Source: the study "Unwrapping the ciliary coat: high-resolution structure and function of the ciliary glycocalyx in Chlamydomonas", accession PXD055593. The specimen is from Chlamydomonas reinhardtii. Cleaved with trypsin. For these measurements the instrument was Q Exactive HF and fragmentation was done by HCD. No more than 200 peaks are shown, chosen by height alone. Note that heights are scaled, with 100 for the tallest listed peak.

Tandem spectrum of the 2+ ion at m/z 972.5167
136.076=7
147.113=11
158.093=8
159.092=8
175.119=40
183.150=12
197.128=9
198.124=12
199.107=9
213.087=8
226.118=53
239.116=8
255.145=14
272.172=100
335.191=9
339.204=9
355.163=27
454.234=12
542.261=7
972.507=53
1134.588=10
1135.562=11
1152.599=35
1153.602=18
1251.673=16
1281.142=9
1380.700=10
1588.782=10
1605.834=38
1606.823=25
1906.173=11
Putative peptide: IPQPQEVPQRPAMHTSK
Chance of being right: 90%
Competing matches: none found
Formula: C84H138N26O25S | Calculated monoisotopic mass: 1943.0047 Da | Intensity explained: 46% | Species: Chlamydomonas reinhardtii | Neutral mass: 1943.019 Da
Fragment assignments: 147.113 -> y1, 183.150 -> a2, 335.191 -> y3, 339.204 -> b3, 355.163 -> internal-PQE, 454.234 -> y4-H2O, 972.507 -> precursor^2, 1134.588 -> y10-H2O, 1135.562 -> y10-NH3, 1152.599 -> y10, 1153.602 -> y10 13C, 1251.673 -> y11, 1380.700 -> y12, 1588.782 -> y14-NH3, 1605.834 -> y14